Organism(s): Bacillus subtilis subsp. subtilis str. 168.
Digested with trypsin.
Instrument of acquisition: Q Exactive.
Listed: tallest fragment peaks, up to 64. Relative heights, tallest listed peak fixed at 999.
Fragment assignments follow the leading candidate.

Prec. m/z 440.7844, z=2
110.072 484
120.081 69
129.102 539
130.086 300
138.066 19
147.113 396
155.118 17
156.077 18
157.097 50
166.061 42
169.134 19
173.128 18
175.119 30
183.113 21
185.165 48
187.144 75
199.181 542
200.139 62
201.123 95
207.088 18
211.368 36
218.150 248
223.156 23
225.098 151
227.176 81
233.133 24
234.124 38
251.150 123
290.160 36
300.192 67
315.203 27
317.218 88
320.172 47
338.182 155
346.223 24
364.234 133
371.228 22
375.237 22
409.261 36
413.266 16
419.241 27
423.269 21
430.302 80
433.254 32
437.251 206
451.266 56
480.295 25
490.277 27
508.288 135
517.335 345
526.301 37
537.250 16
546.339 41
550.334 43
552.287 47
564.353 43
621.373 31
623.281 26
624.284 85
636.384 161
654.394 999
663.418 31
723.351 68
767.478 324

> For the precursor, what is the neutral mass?
Taking the proton mass 1.00728 off the m/z and then multiplying by 2 gives 879.554 Da.

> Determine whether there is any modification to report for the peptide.
The answer is no.

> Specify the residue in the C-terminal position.
K, lysine.

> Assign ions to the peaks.
110.072 is immonium H, 129.102 is y1-H2O, 130.086 is y1-NH3, 147.113 is y1, 199.181 is a2, 200.139 is y2-H2O, 201.123 is y2-NH3, 207.088 is internal HS-H2O, 218.150 is y2, 223.156 is internal LH-CO, 225.098 is internal HS, 227.176 is b2, 251.150 is internal LH, 300.192 is y3-NH3, 317.218 is y3, 320.172 is internal LHS-H2O, 338.182 is internal LHS, 346.223 is b3-H2O, 364.234 is b3, 371.228 is internal SLVA, 375.237 is y7-H2O 2+, 423.269 is a4, 430.302 is y4, 433.254 is b4-H2O, 437.251 is internal HSLV, 451.266 is b4, 517.335 is y5, 546.339 is b5-H2O, 564.353 is b5, 636.384 is y6-H2O, 654.394 is y6, 663.418 is b6, 767.478 is y7

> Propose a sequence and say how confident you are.
ILHSLVAK (prob. 99%)

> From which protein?
Segregation and condensation protein B (scpB, P35155), residues 123 to 130.

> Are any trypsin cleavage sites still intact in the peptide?
None were missed.

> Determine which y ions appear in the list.
y1, y2, y3, y4, y5, y6 and y7.

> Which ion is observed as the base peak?
The peak at m/z 654.394 is y6: the last 6 residues (HSLVAK), charge 1+.